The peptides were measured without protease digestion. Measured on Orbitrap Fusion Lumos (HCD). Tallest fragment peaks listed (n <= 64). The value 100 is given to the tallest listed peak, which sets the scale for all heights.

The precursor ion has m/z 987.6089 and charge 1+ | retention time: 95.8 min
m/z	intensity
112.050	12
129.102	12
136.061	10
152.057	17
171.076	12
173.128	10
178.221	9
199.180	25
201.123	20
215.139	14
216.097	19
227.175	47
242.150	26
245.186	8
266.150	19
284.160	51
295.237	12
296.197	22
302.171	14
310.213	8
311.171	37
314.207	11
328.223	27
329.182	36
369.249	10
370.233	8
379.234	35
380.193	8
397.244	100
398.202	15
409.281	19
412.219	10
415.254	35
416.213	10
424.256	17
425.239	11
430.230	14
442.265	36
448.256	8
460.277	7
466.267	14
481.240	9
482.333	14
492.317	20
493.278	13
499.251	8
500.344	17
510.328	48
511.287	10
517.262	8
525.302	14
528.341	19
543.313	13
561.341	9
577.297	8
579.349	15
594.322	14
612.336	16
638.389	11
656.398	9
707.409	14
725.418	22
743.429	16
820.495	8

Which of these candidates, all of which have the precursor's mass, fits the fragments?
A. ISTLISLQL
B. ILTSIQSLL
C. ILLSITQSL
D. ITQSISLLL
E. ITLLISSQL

B, i.e. ILTSIQSLL. Matched b and y ions: 5 for A, 8 for B, 1 for C, 5 for D and 2 for E.

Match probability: 99%
Labelled peaks: y2 = 245.186; y4 = 460.277; b2 = 227.175; b3 = 328.223; b4 = 415.254; b5 = 528.341; b6 = 656.398; b7 = 743.429; y3-H2O = 314.207; y4-H2O = 442.265; b4-H2O = 397.244; b5-H2O = 510.328; b6-H2O = 638.389; b7-H2O = 725.418; a2 = 199.180; a5 = 500.344; LTS-H2O internal = 284.160; LTS internal = 302.171; SIQ-H2O internal = 311.171; SIQ internal = 329.182; SIQS internal = 416.213; TSIQ internal = 430.230